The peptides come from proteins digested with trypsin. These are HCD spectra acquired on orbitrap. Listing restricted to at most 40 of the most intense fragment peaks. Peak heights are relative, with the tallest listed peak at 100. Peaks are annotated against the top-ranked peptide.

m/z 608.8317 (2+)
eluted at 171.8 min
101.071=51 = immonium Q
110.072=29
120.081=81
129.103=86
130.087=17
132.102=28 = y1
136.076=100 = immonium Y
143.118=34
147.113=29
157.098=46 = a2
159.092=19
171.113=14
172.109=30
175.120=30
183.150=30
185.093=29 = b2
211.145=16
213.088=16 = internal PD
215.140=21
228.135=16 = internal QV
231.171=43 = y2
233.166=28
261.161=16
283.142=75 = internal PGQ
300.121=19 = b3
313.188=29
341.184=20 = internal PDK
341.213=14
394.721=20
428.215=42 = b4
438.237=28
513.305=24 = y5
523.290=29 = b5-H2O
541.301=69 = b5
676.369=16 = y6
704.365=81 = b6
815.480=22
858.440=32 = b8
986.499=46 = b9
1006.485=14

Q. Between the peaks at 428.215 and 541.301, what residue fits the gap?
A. The gap amounts to 113.086; the matching residue is leucine or isoleucine (L/I) at residue mass 113.084.

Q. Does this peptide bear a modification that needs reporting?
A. No reportable modification.

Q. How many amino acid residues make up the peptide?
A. Number of residues: 11.

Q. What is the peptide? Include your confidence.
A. SPDKIYPGQVL (0.99)

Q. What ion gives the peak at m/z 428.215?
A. The peak at m/z 428.215 is the ion b4, which here means the first 4 residues (SPDK), charge 1+.

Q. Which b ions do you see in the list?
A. b2, b3, b4, b5, b6, b8 and b9.

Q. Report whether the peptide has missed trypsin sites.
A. Missed cleavage count: 1; located after K4.